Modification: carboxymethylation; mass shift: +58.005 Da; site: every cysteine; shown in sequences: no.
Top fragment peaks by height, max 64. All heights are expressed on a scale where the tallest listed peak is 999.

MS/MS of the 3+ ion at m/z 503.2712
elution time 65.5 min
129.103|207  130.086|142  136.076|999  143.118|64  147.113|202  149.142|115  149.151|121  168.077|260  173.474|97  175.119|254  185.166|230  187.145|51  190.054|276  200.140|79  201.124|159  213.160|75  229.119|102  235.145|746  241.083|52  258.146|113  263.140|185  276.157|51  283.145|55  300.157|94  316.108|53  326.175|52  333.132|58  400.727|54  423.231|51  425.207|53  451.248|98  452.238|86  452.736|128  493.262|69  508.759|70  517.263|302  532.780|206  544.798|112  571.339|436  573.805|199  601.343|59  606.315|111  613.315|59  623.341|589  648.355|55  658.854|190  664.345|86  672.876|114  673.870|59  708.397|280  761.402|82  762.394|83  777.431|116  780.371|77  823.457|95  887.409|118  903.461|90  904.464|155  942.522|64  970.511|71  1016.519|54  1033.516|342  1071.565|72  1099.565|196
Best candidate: YVVLPRPVCFEK
Reliability: confident, 99%
Mods: only the fixed ones
Monoisotopic mass: 1506.7905 Da
Cleavages seen: 8 of 11
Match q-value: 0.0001
Interpreted peaks: {"y1-H2O": 129.103, "y1-NH3": 130.086, "imm Y": 136.076, "y1": 147.113, "VL-CO internal": 185.166, "VL internal": 213.160, "a2": 235.145, "y2-H2O": 258.146, "b2": 263.140, "y2": 276.157, "y3": 423.231, "y8++": 517.263, "y9++": 573.805, "y10++": 623.341, "y11++": 672.876, "y6": 780.371, "y8": 1033.516}

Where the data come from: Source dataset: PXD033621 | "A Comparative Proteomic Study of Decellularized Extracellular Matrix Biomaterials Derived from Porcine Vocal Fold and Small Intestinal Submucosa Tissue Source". The sample comes from Sus scrofa. The sample: material: vocal fold; treatment: decellularized. Proteolysis was carried out with trypsin. The data come from Orbitrap Fusion.